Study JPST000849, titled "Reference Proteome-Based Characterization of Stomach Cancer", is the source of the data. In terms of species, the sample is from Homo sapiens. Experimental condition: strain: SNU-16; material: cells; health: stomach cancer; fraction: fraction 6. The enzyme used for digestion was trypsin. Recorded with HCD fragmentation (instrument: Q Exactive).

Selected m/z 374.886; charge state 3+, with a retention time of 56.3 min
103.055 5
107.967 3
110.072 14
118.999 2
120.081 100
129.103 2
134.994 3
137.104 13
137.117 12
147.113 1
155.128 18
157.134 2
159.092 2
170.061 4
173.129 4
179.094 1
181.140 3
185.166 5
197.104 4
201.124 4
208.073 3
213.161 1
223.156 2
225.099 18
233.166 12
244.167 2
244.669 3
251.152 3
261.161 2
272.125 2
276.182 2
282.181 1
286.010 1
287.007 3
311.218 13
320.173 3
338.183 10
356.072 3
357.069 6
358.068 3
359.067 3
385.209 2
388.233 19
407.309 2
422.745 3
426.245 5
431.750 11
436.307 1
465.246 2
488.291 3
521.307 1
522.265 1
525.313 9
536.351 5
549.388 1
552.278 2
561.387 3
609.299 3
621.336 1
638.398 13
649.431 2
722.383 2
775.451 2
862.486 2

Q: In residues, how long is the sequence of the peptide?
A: 10 residues in total.

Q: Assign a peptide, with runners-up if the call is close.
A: FLSHLVDGVK[Label:13C(6)15N(2)]
Conf.: 0.99

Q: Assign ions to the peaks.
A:
imm. F	120.08
y7 2+	388.23
SH internal	225.10
y1	155.13
imm. H	110.07
y6	638.40
y3	311.22
y1-H2O	137.12
a2	233.17
y8 2+	431.75
LSH internal	338.18
y5	525.31
y4	426.25
LV-CO internal	185.17
LS internal	201.12
SH-CO internal	197.10
LS-CO internal	173.13
y9 2+	488.29
HL internal	251.15
LSH-H2O internal	320.17
y8-H2O 2+	422.75
VDG internal	272.13
y7	775.45
HL-CO internal	223.16
y8	862.49
LVDG internal	385.21
b2	261.16
HLVD internal	465.25
LV internal	213.16

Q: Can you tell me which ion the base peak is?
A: What appears at m/z 120.081 is imm. F, namely the immonium ion of phenylalanine.